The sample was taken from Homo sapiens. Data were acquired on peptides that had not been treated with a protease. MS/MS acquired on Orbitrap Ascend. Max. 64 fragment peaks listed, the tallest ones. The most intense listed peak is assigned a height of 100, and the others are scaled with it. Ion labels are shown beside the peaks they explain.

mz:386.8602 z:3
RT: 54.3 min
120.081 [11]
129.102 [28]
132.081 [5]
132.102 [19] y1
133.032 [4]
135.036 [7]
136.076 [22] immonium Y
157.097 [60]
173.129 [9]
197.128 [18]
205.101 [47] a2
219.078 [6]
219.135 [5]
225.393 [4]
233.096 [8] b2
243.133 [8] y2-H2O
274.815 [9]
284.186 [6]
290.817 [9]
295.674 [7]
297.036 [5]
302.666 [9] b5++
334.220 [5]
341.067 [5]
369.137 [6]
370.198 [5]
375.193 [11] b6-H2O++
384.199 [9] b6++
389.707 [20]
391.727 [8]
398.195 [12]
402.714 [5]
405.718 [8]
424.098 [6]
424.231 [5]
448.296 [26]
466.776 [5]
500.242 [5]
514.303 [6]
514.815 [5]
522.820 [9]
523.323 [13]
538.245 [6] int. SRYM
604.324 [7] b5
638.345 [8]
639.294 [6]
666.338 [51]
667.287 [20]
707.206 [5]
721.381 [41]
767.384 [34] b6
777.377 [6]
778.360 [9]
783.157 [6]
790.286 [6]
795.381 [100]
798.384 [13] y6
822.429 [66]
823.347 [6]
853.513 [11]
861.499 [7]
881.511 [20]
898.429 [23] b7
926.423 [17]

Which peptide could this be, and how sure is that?
TMKSRYMEL
Confidence in the match: 99%
Alternatives: n/a

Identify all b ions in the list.
b2, b5, b6 and b7.

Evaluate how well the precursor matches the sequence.
+1.3 ppm, based on a calculated m/z of 386.8597.

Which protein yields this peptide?
BBSome complex member BBS2 (BBS2, Q9BXC9), residues 639 to 647.